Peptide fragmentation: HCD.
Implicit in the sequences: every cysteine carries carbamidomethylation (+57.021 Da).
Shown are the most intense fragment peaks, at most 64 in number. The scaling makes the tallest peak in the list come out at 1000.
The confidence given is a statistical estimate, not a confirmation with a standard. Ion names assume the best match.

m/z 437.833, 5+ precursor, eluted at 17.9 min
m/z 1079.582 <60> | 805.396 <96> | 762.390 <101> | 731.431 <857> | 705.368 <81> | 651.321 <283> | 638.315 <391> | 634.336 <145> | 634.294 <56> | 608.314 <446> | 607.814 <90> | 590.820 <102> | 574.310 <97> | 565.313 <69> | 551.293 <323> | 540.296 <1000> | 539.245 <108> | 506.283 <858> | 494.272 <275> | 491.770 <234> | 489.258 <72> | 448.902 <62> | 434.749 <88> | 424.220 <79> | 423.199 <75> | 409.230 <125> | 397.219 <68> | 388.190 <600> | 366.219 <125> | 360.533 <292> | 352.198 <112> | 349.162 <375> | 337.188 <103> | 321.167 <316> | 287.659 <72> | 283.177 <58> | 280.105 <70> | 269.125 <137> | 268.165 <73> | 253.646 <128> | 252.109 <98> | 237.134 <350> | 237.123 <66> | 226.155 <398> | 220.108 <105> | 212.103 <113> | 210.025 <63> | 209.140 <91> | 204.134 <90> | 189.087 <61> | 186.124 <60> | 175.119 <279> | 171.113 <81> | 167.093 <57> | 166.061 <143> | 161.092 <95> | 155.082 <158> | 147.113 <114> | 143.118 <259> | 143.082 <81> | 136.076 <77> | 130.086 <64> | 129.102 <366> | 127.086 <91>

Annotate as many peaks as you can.
175.119 y1 +R
409.230 y3 +PH
506.283 y4 +P
253.646 y4++
731.431 y6 +PK
366.219 y6++
434.749 y7++ +H
491.770 y9++ +GG
1079.582 y10 +P
540.296 y10++
360.533 y10+++
590.820 y11++ +T
634.336 y12++ +S
651.321 b8
805.396 b10 +PG
489.258 y4-NH3
634.294 b8-NH3
212.103 internal PGG
252.109 internal GGH
268.165 internal PGL
269.125 internal PGGG
283.177 internal GPK
349.162 internal PGGH
423.199 internal PGGGPG
494.272 internal PKPGGG
574.310 internal PGGHPK

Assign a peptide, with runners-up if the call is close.
  (carb)-GGPKPGGGPGLSTPGGHPKPPHR, probability 99%

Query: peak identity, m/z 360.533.
Ion y10+++ is the peak at m/z 360.533: the last 10 residues (PGGHPKPPHR), charge 3+.